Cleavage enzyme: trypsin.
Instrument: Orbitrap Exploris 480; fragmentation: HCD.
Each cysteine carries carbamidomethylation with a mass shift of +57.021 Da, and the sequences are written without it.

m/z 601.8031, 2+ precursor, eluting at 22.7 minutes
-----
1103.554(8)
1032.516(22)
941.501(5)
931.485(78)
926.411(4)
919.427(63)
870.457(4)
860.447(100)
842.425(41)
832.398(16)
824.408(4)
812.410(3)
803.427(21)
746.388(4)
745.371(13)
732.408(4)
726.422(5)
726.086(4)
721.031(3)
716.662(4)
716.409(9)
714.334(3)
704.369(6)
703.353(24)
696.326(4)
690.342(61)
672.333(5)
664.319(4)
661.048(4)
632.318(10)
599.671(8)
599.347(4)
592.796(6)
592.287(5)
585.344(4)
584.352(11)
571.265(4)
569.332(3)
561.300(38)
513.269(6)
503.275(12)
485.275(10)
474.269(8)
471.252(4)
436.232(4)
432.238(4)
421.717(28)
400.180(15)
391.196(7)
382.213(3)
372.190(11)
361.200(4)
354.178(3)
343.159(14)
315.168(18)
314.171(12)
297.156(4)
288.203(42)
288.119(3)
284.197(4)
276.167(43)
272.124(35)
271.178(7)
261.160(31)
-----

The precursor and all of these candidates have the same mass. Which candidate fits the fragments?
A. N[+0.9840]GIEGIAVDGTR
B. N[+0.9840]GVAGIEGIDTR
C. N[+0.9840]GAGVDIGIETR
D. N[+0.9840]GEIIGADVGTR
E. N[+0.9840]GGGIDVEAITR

B
Matched b and y ions: 1 for A, 12 for B, 3 for C, 1 for D and 3 for E.

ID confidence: 95%
Annotated peaks: y8 = 860.447 | y9 = 931.485 | y6 = 690.342 | y2 = 276.167 | y5 = 561.300 | b3 = 272.124 | y7 = 803.427 | a4 = 315.168 | b5 = 400.180 | b4 = 343.159 | a5 = 372.190 | a6 = 485.275 | y3 = 391.196 | p-18^2 = 592.796 | b6 = 513.269 | y6-18 = 672.333 | b9 = 812.410